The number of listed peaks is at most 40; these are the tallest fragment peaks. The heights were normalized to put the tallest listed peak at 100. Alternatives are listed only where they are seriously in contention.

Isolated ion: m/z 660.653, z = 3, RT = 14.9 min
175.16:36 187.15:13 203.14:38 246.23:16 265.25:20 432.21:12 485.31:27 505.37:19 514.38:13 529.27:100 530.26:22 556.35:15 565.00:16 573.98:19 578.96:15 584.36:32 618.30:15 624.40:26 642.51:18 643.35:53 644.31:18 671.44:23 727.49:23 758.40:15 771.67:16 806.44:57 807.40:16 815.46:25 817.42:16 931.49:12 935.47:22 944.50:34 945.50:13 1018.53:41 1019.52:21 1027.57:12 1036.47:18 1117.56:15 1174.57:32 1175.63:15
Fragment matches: 175.16 y1, 246.23 y2, 432.21 y4, 529.27 y5, 265.25 y5 2+, 643.35 y6, 806.44 y7, 935.47 y8, 1036.47 y9, 485.31 b4, 584.36 b5, 671.44 b6, 758.40 b7, 815.46 b8, 944.50 b9, 1174.57 b11, 1027.57 b10-H2O, 514.38 b10-H2O 2+, 578.96 b11-H2O 2+, 556.35 a5, 530.26 y5 13C, 644.31 y6 13C, 807.40 y7 13C, 945.50 b9 13C, 1175.63 b11 13C
Proposed peptides:
1. RISQVSSGETEYNPGEAR [firm]
Molecular formula: C81H130N26O32 | Calculated monoisotopic mass: 1978.9344 Da | Share of listed intensity explained: 68% | Backbone bonds with an ion: 13 of 17 | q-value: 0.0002 | Protein: Neurobeachin-like protein 2 (Nbeal2, Q6ZQA0) | Stretches of unproven order: R1-Q4, G15-E16

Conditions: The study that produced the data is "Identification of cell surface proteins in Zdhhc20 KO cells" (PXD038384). Source organism: Mus musculus. Sample conditions: material: pancreatic cancer cells; genotype: wild type (parental); extract: cell surface biotinylation enrichment. Digestion of the proteins employed trypsin. Instrument and fragmentation method: Orbitrap Fusion Lumos, HCD. Expect fragment mass errors of up to 0.5 m/z.